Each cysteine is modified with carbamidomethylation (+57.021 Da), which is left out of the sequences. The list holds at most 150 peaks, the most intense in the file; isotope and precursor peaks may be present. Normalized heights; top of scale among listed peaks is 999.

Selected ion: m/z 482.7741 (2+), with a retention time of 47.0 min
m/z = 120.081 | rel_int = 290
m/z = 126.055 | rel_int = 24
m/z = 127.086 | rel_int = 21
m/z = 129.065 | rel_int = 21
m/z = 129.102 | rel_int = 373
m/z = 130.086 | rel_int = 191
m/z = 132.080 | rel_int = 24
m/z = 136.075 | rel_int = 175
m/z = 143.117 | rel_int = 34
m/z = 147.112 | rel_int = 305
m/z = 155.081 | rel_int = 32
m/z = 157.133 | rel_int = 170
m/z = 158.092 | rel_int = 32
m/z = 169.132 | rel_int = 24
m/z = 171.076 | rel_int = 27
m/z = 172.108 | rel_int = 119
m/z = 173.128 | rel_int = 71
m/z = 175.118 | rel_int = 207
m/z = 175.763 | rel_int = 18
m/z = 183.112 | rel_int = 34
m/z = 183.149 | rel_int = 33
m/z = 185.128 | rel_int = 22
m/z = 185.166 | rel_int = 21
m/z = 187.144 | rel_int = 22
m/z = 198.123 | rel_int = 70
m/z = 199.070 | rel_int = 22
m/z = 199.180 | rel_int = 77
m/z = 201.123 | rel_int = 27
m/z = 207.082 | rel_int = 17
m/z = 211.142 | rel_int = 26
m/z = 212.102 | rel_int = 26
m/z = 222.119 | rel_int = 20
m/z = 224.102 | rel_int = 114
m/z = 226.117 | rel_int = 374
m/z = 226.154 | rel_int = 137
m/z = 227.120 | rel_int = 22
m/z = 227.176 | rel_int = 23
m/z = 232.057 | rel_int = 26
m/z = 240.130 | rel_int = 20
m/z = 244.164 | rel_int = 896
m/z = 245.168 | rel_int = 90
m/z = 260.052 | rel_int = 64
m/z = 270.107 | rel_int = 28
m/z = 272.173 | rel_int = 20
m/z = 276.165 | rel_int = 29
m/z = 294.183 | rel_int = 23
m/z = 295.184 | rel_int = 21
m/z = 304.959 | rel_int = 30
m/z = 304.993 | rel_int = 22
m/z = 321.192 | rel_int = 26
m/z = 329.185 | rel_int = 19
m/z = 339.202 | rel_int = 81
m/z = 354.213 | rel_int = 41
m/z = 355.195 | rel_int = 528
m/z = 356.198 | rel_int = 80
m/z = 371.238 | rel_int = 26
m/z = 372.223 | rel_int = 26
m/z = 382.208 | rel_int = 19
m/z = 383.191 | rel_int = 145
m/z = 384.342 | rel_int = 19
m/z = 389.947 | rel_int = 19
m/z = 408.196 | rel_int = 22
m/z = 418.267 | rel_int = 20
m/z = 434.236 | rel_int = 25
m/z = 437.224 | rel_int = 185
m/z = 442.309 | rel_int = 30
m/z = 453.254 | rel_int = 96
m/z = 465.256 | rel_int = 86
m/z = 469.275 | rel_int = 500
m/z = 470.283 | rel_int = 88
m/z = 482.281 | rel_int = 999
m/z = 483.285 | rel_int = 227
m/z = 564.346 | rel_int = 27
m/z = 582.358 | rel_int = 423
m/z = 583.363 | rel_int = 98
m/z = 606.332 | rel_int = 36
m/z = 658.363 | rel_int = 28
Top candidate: [Gln->pyro-Glu]-QSAILPQPK
Confidence in the match: 0.99
Mods: cyclisation to pyroglutamate on the N-terminus; Calculated monoisotopic mass: 963.5389 Da; Intensity explained: 57%
Fragment ions: y1-H2O (129.10); y1-NH3 (130.09); y1 (147.11); int AI-CO (157.13); a2 (171.08); int LP-CO (183.15); int AI (185.13); int PQ-CO (198.12); b2 (199.07); int IL-CO (199.18); int LP (211.14); int PQ (226.12); y2-H2O (226.15); int PQ iso1 (227.12); int IL (227.18); y2 (244.16); y2 iso1 (245.17); b3 (270.11); int LPQ (339.20); y3-H2O (354.21); y3-NH3 (355.20); y3-NH3 iso1 (356.20); y3 (372.22); b4 (383.19); y4 (469.28); y5 (582.36); y5 iso1 (583.36)

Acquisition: Biological source: Mus musculus. Sample conditions: material: male germ cells; fraction: fraction 4. The protease used was trypsin. Spectra were recorded on Q Exactive HF using HCD fragmentation.